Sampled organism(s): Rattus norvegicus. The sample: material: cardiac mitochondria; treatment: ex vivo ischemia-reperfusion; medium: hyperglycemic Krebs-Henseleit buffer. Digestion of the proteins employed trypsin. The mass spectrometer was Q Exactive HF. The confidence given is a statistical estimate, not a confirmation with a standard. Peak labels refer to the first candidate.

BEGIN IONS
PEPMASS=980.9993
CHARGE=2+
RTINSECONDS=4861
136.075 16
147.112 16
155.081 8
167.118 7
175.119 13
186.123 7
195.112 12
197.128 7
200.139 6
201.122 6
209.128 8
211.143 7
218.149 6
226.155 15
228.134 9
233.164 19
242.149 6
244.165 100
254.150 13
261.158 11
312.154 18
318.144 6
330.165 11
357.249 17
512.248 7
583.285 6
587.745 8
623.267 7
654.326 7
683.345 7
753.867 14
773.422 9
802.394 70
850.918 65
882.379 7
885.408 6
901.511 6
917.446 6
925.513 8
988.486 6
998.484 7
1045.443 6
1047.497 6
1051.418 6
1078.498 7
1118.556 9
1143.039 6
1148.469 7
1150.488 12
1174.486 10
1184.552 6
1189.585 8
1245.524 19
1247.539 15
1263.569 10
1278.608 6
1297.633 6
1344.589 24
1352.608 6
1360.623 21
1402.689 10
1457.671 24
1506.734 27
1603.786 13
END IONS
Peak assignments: 147.112 = y1, 244.165 = y2, 357.249 = y3, 1118.556 = y9, 1189.585 = y10, 1506.734 = y13, 753.867 = y13^2, 1603.786 = y14, 802.394 = y14^2, 850.918 = y15^2, 261.158 = b2, 226.155 = y2-H2O, 233.164 = a2, 155.081 = int. PG, 167.118 = int. PP-CO, 195.112 = int. PP, 211.143 = int. LP, 318.144 = int. PGY, 512.248 = int. PPPGY, 583.285 = int. PPPGYA, 136.075 = imm(Y)
Candidate: FLPPPGYAAC[Nethylmaleimide]YEAVLPK
Confidence: 99%
Other possibilities: -
Share of listed intensity explained: 53%; Bonds covered: 8 of 16; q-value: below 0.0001; Protein match: Ryanodine receptor 2 (Ryr2, B0LPN4); Observed mass: 1959.984 Da